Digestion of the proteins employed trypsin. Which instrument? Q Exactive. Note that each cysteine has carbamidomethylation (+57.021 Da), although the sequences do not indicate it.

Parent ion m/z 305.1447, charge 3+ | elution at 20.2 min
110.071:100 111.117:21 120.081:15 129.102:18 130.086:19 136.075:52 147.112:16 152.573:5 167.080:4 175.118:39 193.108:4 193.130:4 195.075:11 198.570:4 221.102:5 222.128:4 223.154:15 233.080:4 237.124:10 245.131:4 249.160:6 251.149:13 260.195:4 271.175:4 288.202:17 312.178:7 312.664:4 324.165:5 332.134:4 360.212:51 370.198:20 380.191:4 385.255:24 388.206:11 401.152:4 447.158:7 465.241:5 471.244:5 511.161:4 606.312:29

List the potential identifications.
1. EM(ox)HDPLR: 0.90

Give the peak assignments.
110.07 (imm(H)) | 175.12 (y1) | 193.13 (y3++) | 198.57 (b3-H2O++) | 271.18 (y2-NH3) | 288.20 (y2) | 385.26 (y3) | 511.16 (b4-H2O)

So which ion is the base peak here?
m/z 110.071 is imm(H): the immonium ion of histidine.

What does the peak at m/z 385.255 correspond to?
Ion y3 is the peak at m/z 385.255: the last 3 residues (PLR), charge 1+.